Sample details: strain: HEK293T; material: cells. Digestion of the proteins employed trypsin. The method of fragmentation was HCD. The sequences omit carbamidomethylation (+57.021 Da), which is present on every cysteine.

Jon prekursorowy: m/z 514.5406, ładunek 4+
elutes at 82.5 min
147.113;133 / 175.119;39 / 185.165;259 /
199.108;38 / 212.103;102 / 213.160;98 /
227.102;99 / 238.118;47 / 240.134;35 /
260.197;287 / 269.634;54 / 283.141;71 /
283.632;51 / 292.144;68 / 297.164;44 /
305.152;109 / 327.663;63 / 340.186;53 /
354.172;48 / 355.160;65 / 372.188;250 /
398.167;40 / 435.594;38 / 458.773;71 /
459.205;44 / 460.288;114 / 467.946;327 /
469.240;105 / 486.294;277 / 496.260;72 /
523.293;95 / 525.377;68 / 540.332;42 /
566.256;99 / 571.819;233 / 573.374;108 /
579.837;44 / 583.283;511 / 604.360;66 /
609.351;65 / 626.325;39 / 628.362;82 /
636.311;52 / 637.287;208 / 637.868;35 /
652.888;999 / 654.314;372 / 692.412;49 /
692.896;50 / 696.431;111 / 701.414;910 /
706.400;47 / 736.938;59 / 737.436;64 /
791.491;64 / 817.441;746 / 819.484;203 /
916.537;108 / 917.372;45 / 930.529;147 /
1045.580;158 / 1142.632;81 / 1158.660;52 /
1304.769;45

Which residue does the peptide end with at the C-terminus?
K (lysine).

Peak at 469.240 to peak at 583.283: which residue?
The two peaks differ by 114.043; this matches asparagine (N), residue mass 114.043.

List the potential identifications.
1. KQDPNAPPQNRIPLPELK - high, 99%

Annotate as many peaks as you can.
147.113 = y1 | 199.108 = internal PE-CO | 212.103 = internal PN | 227.102 = internal PE | 240.134 = b2-NH3 | 260.197 = y2 | 283.141 = b5-H2O++ | 283.632 = b5-NH3++ | 292.144 = b5++ | 327.663 = b6++ | 340.186 = internal LPE | 355.160 = b3-NH3 | 372.188 = b3 | 398.167 = internal DPNA | 435.594 = y11+++ | 467.946 = y12+++ | 469.240 = b4 | 486.294 = y4 | 496.260 = internal PQNR | 540.332 = y9++ | 566.256 = b5-NH3 | 583.283 = b5 | 604.360 = y10++ | 626.325 = a6 | 636.311 = b6-H2O | 637.287 = b6-NH3 | 652.888 = y11++ | 654.314 = b6 | 692.412 = y12-H2O++ | 692.896 = y12-NH3++ | 696.431 = y6 | 701.414 = y12++ | 706.400 = internal PPQNRI | 736.938 = y13++ | 737.436 = y13++ isotope | 1304.769 = y11

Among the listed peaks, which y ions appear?
y1, y2, y4, y6, y9, y10, y11, y12 and y13.